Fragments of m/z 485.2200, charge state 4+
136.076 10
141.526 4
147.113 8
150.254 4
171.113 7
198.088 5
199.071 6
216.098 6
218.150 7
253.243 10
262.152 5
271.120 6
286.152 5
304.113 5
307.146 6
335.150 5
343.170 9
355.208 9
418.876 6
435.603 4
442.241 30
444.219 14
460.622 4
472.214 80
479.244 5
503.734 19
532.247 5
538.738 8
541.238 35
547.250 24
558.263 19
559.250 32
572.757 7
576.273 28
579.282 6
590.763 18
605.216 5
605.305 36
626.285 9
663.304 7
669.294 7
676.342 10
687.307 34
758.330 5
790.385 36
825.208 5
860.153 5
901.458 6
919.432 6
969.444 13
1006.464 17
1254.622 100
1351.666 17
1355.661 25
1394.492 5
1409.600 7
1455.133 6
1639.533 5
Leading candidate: REGESQASSSENAYSHAK 99%
Modified residues: none; Formula: C77H120N26O33; Calculated monoisotopic mass: 1936.8511 Da; Backbone bonds with an ion: 16 of 17; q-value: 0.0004; Protein: mRNA (guanine-N(7))-methyltransferase (NEMVEDRAFT_v1g12461, A7S6Z4); Organism: Nematostella vectensis; Neutral mass: 1936.851 Da; Residues whose order the peaks leave open: R1-E2
Labelled peaks:
m/z 472.214: b4+
m/z 790.385: y7+
m/z 605.305: y5+
m/z 541.238: b5-H2O+
m/z 687.307: b6+
m/z 559.250: b5+
m/z 442.241: y4+
m/z 547.250: y10++
m/z 503.734: y9++
m/z 590.763: y11++
m/z 1006.464: y9+
m/z 444.219: a4+
m/z 676.342: y6+
m/z 136.076: imm(Y)
m/z 355.208: y3+
m/z 343.170: b3+
m/z 626.285: y12++
m/z 538.738: y10-NH3++
m/z 147.113: y1+
m/z 218.150: y2+
m/z 669.294: b6-H2O+
m/z 271.120: b5-H2O++
m/z 919.432: y8+
m/z 216.098: internal SQ
m/z 307.146: y8+++
m/z 286.152: b2+
m/z 198.088: internal SQ-H2O
m/z 304.113: internal SSE
m/z 335.150: b6-H2O++

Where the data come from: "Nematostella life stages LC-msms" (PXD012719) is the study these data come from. The specimen is from Nematostella vectensis. The digestion used trypsin. MS used: Q Exactive. Peaks come from MaxQuant's processed lists, in which most multiply charged fragments are given as 1+.